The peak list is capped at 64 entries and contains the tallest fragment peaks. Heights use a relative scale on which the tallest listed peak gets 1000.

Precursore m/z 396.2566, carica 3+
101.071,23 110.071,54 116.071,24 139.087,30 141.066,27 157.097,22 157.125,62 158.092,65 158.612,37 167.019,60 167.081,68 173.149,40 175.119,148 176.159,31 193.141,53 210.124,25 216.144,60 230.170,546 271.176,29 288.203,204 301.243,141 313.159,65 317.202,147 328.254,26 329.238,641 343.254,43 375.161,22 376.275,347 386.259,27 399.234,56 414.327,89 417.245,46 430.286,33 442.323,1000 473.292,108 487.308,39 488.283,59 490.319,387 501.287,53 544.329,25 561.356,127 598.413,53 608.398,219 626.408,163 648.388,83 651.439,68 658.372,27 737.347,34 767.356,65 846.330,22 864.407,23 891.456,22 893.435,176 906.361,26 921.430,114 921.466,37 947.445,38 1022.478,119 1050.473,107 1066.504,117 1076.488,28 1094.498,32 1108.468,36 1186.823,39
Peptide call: (+229.16)-VIPSANK(+229.16)
Estimated confidence: high
Alternatives: none in contention
Theoretical neutral mass: 1185.7487 Da; Backbone bonds with an ion: 6 of 6; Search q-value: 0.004; Precursor neutral mass: 1185.748 Da
Interpreted peaks:
* 376.275 = y1 +K(+229.16)
* 490.319 = y2 +N
* 561.356 = y3 +A
* 648.388 = y4 +S
* 329.238 = b1 +(+229.16)-V
* 442.323 = b2 +I
* 626.408 = b4 +PS
* 473.292 = y2-NH3
* 544.329 = y3-NH3
* 608.398 = b4-H2O
* 301.243 = a1
* 414.327 = a2
* 598.413 = a4
* 230.170 = whole tag

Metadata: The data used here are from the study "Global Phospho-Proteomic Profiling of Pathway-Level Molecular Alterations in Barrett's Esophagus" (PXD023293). This one is from Homo sapiens. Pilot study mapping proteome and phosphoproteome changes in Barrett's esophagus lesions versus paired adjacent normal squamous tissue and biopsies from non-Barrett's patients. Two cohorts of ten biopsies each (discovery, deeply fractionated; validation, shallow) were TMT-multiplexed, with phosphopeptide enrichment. Sample conditions: material: esophageal biopsy; multiplexed: Barrett's esophagus, paired adjacent normal and non-Barrett's control biopsies. The peptides come from proteins digested with trypsin. Instrument = Q Exactive HF-X. Fragment m/z values are singly charged equivalents where a charge could be assigned, and as recorded otherwise.